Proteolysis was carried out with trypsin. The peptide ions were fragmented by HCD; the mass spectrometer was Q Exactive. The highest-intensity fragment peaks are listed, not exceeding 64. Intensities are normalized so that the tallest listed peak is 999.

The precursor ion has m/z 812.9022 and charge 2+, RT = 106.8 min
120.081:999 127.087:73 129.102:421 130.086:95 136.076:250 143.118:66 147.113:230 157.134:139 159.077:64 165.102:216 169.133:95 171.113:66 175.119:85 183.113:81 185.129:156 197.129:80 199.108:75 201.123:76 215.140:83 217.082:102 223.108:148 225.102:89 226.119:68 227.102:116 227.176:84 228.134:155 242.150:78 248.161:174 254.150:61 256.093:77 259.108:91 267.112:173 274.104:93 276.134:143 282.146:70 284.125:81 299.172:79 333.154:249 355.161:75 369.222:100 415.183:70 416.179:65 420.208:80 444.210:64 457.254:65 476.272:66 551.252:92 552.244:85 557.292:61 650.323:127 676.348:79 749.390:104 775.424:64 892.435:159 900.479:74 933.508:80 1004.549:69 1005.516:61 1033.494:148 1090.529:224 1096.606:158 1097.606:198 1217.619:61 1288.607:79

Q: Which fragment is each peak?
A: 147.11 (y1 +K), 248.16 (y2 +T), 476.27 (y4 +LD), 676.35 (y6 +AE), 775.42 (y7 +V), 276.13 (b2 +FQ), 333.15 (b3 +G), 129.10 (y1-18), 130.09 (y1-17), 1090.53 (y9-18), 259.11 (b2-17), 242.15 (int(GLA)), 299.17 (int(QGL)), 120.08 (immonium F)

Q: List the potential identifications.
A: FQGLAWM[Oxidation]VAELDTK
Certainty: 0.98

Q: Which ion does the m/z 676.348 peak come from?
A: Peak m/z 676.348 -> y6: the last 6 residues (AELDTK), charge 1+.

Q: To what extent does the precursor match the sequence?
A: The calculated m/z comes out at 812.9056, for an error of -4.2 ppm.

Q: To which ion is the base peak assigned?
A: The identity of the m/z 120.081 peak is immonium F: the immonium ion of phenylalanine.